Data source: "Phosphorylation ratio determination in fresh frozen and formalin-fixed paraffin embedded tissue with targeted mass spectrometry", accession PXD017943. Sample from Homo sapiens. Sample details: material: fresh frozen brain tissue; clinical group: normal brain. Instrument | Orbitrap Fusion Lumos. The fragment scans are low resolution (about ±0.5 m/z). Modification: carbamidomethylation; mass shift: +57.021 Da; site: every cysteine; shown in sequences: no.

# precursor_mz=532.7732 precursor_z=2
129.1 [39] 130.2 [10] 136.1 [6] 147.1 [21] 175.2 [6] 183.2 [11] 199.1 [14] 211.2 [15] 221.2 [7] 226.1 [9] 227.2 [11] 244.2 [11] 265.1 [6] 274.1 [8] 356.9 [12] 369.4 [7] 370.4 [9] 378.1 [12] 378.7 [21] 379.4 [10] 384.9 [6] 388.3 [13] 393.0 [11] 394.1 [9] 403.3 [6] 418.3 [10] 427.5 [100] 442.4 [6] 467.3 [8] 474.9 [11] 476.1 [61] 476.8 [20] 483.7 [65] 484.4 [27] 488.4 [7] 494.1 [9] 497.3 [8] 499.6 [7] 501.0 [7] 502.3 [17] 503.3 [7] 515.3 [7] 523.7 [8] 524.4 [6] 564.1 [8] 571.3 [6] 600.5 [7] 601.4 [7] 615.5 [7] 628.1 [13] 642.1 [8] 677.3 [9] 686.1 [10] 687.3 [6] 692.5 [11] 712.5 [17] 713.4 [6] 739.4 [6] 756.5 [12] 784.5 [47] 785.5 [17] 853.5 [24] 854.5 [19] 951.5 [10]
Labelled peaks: y1 (147.1) | y3 (388.3) | y5 (600.5) | y7 (854.5) | y8 (951.5) | y8²⁺ (476.1) | b2 (211.2) | b3 (378.1) | b6 (677.3) | y1-H2O (129.1) | y3-H2O (370.4) | y7-H3PO4 (756.5) | y7-H3PO4²⁺ (378.7) | y8-H3PO4 (853.5) | y8-H3PO4²⁺ (427.5) | b7-H3PO4 (692.5) | a2 (183.2) | prec-H3PO4²⁺ (483.7) | prec-H2O²⁺ (523.7)
ID: IPS(ph)SPDLKK, very likely, 90%; else IPALDAGVT(ph)K, long shot, 5%
Modifications: phosphorylation on S3
Formula: C44H78N11O17P
Theoretical neutral mass: 1063.5315 Da
Intensity explained: 50%
Bond coverage: 6 of 8
Precursor neutral mass: 1063.532 Da